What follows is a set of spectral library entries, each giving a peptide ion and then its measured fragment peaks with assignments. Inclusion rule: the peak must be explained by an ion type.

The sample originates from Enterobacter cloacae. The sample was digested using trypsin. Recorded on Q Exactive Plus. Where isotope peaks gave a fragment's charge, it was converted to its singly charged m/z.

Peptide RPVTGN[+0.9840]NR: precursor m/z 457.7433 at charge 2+
(70.066) 0.12 = imm P
(72.082) 0.02 = imm V
(74.061) 0.01 = imm T
(87.056) 0.01 = imm N
(112.088) 0.06 = imm R-NH3
(157.109) 0.07 = y1-H2O
(158.093) 0.03 = y1-NH3
(175.120) 0.13 = y1
(272.137) 0.04 = y2-NH3
(289.163) 0.26 = y2
(353.232) 0.01 = b3
(494.272) 0.03 = b5-NH3
(609.304) 0.03 = b6-NH3
(626.328) 0.20 = b6
(740.377) 0.03 = b7
(758.385) 0.06 = y7
(914.485) 1.00 = parent
Match confidence: 0.95